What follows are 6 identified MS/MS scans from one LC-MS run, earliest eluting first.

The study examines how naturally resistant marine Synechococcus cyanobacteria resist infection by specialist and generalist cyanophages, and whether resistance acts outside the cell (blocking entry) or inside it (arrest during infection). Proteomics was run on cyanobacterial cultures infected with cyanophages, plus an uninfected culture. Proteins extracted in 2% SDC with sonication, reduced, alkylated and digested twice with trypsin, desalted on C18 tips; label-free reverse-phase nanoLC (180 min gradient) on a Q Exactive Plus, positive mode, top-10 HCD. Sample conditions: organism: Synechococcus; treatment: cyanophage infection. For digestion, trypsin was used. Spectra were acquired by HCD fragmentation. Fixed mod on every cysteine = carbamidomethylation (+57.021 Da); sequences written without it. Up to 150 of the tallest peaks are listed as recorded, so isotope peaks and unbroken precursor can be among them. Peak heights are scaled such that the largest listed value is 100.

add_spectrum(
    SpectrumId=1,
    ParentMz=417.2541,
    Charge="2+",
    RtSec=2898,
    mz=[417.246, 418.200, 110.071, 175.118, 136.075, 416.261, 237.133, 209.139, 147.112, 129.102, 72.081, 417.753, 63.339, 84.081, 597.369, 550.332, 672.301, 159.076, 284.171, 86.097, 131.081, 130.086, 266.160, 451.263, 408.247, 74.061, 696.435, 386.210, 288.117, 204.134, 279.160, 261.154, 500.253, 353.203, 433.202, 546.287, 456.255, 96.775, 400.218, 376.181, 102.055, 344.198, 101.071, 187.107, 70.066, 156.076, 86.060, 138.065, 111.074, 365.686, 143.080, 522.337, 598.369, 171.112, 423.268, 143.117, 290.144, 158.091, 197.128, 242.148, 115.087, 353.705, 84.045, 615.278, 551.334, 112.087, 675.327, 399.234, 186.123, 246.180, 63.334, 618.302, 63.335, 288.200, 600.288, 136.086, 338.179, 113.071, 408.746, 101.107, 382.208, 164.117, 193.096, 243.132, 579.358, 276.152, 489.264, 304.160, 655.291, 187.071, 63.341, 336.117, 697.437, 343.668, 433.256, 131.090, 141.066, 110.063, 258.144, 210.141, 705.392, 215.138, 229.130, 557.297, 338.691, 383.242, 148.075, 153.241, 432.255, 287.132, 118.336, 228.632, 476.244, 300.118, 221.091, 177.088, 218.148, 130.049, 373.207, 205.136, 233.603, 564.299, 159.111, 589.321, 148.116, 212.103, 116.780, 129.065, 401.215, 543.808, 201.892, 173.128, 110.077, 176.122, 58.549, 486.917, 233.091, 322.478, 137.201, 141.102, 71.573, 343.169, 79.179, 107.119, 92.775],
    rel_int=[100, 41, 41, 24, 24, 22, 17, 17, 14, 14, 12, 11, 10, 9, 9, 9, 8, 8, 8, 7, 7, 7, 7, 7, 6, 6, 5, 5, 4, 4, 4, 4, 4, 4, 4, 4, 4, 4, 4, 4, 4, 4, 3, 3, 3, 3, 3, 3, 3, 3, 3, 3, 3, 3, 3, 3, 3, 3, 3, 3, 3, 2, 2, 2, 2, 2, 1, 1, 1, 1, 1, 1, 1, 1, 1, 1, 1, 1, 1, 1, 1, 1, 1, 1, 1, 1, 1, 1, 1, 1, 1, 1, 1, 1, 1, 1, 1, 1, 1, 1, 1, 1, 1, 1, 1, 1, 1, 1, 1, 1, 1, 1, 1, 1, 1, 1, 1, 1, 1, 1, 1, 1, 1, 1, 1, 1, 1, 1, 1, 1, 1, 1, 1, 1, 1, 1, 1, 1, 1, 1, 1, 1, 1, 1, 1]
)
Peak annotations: 72.081 is V immonium; 74.061 is T immonium; 84.081 is K-NH3 immonium; 86.097 is L/I immonium; 101.107 is K immonium; 110.071 is H immonium; 111.074 is H immonium 13C; 129.102 is y1-H2O; 130.086 is y1-NH3; 131.090 is y1-NH3 13C; 147.112 is y1; 148.116 is y1 13C; 209.139 is a2; 210.141 is a2 13C; 237.133 is b2; 266.160 is y2-H2O; 284.171 is y2; 338.179 is b3; 344.198 is b6^2; 383.242 is y3; 408.247 is precursor-H2O^2; 408.746 is precursor-H2O^2 13C; 423.268 is a4; 433.256 is b4-H2O; 451.263 is b4; 522.337 is a5; 550.332 is b5; 551.334 is b5 13C; 579.358 is y5-H2O; 597.369 is y5; 598.369 is y5 13C; 696.435 is y6; 697.437 is y6 13C
Possible peptides:
1. HVTLVHK 0.99
Another precursor seems to contribute: YGDNPNR [z=2] - 175.118 is y1; 221.091 is b2; 336.117 is b3; 386.210 is y3; 500.253 is y4; 615.278 is y5; 672.301 is y6

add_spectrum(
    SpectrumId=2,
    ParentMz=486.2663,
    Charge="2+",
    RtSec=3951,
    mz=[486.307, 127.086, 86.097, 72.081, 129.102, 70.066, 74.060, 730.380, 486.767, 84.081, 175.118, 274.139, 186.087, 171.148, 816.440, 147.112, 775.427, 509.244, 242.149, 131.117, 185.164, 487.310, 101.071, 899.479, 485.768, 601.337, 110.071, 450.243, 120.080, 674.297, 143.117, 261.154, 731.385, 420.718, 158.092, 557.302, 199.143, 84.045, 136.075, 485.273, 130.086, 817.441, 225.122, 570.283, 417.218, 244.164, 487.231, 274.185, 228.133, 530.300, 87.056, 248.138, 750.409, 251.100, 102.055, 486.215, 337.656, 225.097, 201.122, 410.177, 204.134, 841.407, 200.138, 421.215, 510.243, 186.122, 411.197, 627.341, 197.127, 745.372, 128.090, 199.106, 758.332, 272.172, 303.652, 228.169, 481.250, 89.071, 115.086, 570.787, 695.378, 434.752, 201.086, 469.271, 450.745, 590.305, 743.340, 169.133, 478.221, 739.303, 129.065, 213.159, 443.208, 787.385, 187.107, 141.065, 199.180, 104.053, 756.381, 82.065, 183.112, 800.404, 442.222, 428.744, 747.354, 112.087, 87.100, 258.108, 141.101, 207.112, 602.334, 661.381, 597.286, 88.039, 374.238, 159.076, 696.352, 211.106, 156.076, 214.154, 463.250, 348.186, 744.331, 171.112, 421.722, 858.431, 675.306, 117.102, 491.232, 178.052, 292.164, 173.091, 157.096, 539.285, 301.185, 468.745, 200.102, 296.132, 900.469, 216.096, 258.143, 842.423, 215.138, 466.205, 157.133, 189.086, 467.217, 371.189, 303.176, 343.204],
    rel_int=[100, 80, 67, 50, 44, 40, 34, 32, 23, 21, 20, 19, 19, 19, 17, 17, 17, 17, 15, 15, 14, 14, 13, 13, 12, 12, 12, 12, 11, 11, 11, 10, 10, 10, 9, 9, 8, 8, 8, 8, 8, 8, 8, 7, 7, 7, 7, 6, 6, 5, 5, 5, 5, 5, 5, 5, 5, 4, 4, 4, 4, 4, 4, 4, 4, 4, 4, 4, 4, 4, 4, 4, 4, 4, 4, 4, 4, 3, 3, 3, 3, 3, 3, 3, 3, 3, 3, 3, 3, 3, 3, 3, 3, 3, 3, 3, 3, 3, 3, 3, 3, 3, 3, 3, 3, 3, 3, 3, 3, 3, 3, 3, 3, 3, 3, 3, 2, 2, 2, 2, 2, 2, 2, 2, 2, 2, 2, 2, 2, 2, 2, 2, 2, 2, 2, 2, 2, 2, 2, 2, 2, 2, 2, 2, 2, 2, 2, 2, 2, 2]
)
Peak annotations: 84.045 is E-H2O immonium; 86.097 is L/I immonium; 87.056 is N immonium; 87.100 is L/I immonium 13C; 101.071 is Q immonium; 102.055 is E immonium; 112.087 is R-NH3 immonium; 158.092 is y1-NH3; 175.118 is y1; 214.154 is a2; 225.122 is b2-NH3; 242.149 is b2; 303.176 is y2; 371.189 is b3; 417.218 is y3; 420.718 is y7-H2O^2; 421.215 is y7-H2O^2 13C; 530.300 is y4; 601.337 is y5; 730.380 is y6; 731.385 is y6 13C; 841.407 is y7-NH3; 858.431 is y7
Possible peptides:
1. LQEAINQR 0.99
Another precursor seems to contribute: SHANVPVNTYKPK [z=3] - 147.112 is y1; 225.097 is b2; 244.164 is y2; 296.132 is b3; 410.177 is b4; 509.244 is b5; 750.409 is y6

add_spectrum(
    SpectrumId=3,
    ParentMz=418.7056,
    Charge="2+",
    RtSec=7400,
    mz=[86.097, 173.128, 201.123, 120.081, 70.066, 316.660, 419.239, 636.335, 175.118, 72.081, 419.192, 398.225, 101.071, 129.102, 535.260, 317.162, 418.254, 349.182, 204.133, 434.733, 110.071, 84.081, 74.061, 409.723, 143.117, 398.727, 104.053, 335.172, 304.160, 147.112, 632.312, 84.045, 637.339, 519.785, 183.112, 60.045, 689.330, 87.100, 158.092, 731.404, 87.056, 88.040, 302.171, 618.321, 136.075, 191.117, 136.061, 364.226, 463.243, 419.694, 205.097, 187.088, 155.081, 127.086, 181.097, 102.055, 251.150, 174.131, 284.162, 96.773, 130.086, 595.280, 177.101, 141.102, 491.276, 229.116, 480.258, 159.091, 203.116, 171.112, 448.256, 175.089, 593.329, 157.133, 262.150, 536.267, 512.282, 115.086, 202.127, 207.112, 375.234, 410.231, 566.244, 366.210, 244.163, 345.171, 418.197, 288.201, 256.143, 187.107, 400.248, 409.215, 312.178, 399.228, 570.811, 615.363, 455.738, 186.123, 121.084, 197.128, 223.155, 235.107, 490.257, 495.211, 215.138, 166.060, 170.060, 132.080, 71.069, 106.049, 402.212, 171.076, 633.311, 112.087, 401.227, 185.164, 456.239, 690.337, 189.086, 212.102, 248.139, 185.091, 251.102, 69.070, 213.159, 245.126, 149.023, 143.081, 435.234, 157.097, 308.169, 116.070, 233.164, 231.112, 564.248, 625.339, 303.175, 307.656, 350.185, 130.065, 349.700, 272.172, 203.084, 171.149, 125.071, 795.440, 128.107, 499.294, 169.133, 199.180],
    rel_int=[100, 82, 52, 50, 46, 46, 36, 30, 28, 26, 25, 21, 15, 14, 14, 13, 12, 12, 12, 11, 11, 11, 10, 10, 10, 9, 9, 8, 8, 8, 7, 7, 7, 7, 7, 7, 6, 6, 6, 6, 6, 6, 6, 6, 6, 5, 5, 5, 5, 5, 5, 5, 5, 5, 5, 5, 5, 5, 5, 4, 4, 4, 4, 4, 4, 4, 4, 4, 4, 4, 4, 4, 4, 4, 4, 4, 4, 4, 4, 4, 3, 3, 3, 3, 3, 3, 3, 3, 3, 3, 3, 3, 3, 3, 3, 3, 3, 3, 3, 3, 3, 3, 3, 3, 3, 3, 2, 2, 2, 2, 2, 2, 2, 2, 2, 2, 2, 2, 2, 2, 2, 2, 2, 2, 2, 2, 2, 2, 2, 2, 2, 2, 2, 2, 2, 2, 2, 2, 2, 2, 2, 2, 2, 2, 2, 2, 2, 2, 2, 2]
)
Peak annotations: 60.045 is S immonium; 70.066 is P immonium; 71.069 is P immonium 13C; 112.087 is R-NH3 immonium; 120.081 is F immonium; 121.084 is F immonium 13C; 158.092 is y1-NH3; 159.091 is W immonium; 175.118 is y1; 177.101 is a2; 187.088 is b2-H2O; 205.097 is b2; 245.126 is y2-NH3; 262.150 is y2; 307.656 is y5-H2O^2; 316.660 is y5^2; 317.162 is y5^2 13C; 345.171 is y6^2; 349.182 is y3; 350.185 is y3 13C; 535.260 is y4; 536.267 is y4 13C; 632.312 is y5; 633.311 is y5 13C; 689.330 is y6; 690.337 is y6 13C
Possible peptides:
1. FGPWSSR 0.99

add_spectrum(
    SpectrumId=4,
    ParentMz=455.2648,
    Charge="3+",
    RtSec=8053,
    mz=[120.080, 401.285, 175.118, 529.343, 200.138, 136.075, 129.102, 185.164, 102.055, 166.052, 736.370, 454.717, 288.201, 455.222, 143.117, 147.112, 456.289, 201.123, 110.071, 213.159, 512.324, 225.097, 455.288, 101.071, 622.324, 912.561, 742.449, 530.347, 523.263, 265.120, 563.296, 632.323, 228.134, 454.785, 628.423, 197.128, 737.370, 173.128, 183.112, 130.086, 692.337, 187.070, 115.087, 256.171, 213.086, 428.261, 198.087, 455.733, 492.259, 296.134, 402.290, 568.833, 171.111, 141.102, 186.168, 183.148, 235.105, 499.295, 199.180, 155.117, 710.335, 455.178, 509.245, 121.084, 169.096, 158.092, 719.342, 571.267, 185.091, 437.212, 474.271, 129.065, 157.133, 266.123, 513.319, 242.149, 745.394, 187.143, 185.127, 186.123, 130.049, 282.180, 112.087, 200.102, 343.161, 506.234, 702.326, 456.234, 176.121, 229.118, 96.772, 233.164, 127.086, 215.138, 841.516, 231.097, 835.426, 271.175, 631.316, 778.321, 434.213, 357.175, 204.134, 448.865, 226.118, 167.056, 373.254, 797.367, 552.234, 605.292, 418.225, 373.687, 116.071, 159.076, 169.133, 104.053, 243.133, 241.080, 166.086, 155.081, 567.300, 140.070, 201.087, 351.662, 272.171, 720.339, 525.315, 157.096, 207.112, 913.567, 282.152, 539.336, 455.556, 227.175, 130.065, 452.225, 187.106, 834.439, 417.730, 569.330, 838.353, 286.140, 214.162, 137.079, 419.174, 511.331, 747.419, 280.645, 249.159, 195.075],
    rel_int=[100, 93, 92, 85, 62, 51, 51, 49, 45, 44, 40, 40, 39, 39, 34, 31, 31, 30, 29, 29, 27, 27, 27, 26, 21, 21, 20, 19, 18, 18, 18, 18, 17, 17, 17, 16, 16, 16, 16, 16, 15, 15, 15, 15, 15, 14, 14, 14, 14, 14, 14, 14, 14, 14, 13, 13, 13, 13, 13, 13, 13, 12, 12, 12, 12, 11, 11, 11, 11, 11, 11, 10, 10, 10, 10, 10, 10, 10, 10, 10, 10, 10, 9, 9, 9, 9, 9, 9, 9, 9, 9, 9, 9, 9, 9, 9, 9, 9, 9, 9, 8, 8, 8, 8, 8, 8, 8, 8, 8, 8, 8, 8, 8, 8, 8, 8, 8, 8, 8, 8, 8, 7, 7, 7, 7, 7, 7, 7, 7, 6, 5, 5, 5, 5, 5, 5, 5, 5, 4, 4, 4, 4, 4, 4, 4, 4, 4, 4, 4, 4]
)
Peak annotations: 101.071 is Q immonium; 110.071 is H immonium; 112.087 is R-NH3 immonium; 158.092 is y1-NH3; 175.118 is y1; 176.121 is y1 13C; 200.138 is a2; 228.134 is b2; 271.175 is y2-NH3; 288.201 is y2; 296.134 is int(SHA); 401.285 is y3; 402.290 is y3 13C; 418.225 is b8^2; 434.213 is b4-H2O; 452.225 is b4; 506.234 is b5-NH3; 511.331 is y4-H2O; 512.324 is y4-NH3; 523.263 is b5; 525.315 is y9^2; 529.343 is y4; 530.347 is y4 13C; 568.833 is y10^2; 569.330 is y10^2 13C; 605.292 is b6-NH3; 622.324 is b6; 628.423 is y5; 719.342 is b7-NH3; 720.339 is b7-NH3 13C; 736.370 is b7; 737.370 is b7 13C; 742.449 is y6; 835.426 is b8; 841.516 is y7; 912.561 is y8; 913.567 is y8 13C
Possible peptides:
1. NLSHAVNVQLLR 0.99

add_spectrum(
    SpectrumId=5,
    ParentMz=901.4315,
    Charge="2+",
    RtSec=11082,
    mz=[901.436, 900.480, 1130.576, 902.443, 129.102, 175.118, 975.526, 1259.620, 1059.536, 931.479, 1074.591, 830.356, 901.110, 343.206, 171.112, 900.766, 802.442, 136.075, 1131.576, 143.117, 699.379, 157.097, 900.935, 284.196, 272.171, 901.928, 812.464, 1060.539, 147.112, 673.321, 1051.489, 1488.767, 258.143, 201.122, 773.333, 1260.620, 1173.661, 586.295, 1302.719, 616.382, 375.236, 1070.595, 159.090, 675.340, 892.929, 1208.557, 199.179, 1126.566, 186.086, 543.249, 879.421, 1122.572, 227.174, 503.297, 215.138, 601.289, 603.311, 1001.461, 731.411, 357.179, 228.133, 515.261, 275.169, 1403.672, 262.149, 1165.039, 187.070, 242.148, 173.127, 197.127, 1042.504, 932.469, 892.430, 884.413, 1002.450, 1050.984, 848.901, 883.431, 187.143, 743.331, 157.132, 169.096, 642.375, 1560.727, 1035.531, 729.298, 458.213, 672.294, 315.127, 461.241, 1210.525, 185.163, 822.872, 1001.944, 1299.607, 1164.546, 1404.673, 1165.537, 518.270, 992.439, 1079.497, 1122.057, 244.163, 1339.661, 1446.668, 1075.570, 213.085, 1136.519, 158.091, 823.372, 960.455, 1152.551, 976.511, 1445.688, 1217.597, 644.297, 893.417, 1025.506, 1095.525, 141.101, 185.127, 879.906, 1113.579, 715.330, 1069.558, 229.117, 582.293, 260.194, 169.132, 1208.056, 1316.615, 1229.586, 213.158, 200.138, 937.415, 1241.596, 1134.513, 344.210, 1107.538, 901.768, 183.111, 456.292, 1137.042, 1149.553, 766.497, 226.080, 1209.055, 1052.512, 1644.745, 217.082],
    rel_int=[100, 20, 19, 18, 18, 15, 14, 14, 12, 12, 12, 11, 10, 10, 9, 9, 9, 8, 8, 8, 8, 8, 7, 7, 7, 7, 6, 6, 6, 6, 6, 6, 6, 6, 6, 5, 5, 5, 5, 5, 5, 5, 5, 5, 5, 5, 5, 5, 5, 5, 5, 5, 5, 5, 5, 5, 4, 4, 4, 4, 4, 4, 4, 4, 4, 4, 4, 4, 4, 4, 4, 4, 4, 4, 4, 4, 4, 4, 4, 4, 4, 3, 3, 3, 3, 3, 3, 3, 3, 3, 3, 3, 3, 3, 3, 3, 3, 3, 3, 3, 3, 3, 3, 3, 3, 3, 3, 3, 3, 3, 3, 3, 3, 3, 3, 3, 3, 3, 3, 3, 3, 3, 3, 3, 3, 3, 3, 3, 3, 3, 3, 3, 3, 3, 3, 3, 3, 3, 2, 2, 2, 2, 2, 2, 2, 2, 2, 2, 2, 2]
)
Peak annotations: 143.117 is a2; 158.091 is y1-NH3; 159.090 is W immonium; 171.112 is b2; 175.118 is y1; 242.148 is b3; 262.149 is y2; 357.179 is b4; 375.236 is y3; 503.297 is y4; 515.261 is a5; 543.249 is b5; 616.382 is y5; 672.294 is b6; 731.411 is y6; 743.331 is b7; 802.442 is y7; 892.430 is precursor-H2O^2; 892.929 is precursor-NH3^2; 901.436 is precursor^2; 931.479 is y8; 1042.504 is y9-NH3; 1059.536 is y9; 1060.539 is y9 13C; 1130.576 is y10; 1131.576 is y10 13C; 1241.596 is y11-H2O; 1259.620 is y11; 1260.620 is y11 13C; 1299.607 is b12; 1445.688 is y12; 1560.727 is y13
Possible peptides:
1. GLADWEAQEADLQLSR 0.90
Another precursor seems to contribute: NAEGEEVVYIIEANPR [z=2] - 186.086 is b2; 272.171 is y2; 315.127 is b3; 586.295 is y5; 699.379 is y6; 729.298 is b7; 812.464 is y7; 975.526 is y8; 1074.591 is y9; 1173.661 is y10; 1217.597 is b11; 1488.767 is y13

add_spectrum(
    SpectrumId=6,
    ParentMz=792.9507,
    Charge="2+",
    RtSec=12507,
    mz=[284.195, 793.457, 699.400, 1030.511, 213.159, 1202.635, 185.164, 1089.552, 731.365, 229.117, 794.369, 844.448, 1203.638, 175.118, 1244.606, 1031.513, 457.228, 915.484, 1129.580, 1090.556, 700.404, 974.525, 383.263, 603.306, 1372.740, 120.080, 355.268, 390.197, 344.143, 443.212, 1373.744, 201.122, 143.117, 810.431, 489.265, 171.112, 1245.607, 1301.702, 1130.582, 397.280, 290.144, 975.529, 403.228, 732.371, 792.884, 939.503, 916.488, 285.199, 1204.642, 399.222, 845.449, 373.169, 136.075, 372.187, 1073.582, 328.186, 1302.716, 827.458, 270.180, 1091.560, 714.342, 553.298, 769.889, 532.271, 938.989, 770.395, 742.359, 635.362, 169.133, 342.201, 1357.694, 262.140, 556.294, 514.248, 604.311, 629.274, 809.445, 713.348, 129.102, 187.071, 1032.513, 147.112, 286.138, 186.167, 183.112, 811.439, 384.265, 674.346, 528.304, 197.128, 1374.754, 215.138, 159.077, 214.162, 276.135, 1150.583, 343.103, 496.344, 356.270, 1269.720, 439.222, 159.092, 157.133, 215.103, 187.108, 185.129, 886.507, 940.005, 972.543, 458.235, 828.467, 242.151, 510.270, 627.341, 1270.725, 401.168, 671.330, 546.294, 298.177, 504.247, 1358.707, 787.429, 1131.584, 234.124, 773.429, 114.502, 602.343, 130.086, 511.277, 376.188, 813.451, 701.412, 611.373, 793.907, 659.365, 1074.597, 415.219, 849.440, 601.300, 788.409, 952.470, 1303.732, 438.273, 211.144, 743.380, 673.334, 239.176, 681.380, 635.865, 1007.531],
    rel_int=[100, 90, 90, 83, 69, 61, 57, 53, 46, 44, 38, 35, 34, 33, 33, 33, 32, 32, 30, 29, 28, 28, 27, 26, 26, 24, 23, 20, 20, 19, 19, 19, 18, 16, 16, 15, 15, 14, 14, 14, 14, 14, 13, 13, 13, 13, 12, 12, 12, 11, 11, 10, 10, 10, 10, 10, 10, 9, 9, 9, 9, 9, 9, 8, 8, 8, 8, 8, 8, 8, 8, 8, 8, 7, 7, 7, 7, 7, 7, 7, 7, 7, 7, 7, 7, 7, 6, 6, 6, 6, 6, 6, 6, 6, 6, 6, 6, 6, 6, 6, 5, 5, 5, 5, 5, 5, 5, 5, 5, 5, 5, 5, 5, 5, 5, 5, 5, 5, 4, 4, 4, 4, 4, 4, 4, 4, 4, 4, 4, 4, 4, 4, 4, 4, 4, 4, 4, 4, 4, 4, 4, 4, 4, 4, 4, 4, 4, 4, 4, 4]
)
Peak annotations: 120.080 is F immonium; 129.102 is y1-H2O; 130.086 is y1-NH3; 143.117 is int(VA-CO); 147.112 is y1; 171.112 is int(VA); 185.164 is a2; 186.167 is a2 13C; 211.144 is int(PL); 213.159 is b2; 214.162 is b2 13C; 262.140 is y2; 270.180 is int(VAV); 276.135 is int(FQ); 284.195 is b3; 285.199 is b3 13C; 328.186 is int(VLD); 355.268 is a4; 356.270 is a4 13C; 372.187 is y3-H2O; 373.169 is y3-NH3; 376.188 is int(LDF); 383.263 is b4; 384.265 is b4 13C; 390.197 is y3; 399.222 is int(AVLD); 489.265 is y4; 496.344 is b5; 553.298 is int(PLVQD); 602.343 is y5; 611.373 is b6; 699.400 is y6; 700.404 is y6 13C; 701.412 is y6 13C2; 809.445 is y7-H2O; 810.431 is y7-NH3; 811.439 is y7-NH3 13C; 827.458 is y7; 828.467 is y7 13C; 886.507 is b8; 974.525 is y8; 975.529 is y8 13C; 1089.552 is y9; 1090.556 is y9 13C; 1091.560 is y9 13C2; 1202.635 is y10; 1203.638 is y10 13C; 1204.642 is y10 13C2; 1301.702 is y11; 1302.716 is y11 13C; 1372.740 is y12; 1373.744 is y12 13C; 1374.754 is y12 13C2
Possible peptides:
1. LVAVLDFQPLVQDK 0.99
Another precursor seems to contribute: LDLDVDAIQAELDR [z=2] - 175.118 is y1; 229.117 is b2; 290.144 is y2; 342.201 is b3; 403.228 is y3; 457.228 is b4; 532.271 is y4; 556.294 is b5; 603.306 is y5; 731.365 is y6; 742.359 is b7; 844.448 is y7; 915.484 is y8; 1030.511 is y9; 1129.580 is y10; 1244.606 is y11; 1357.694 is y12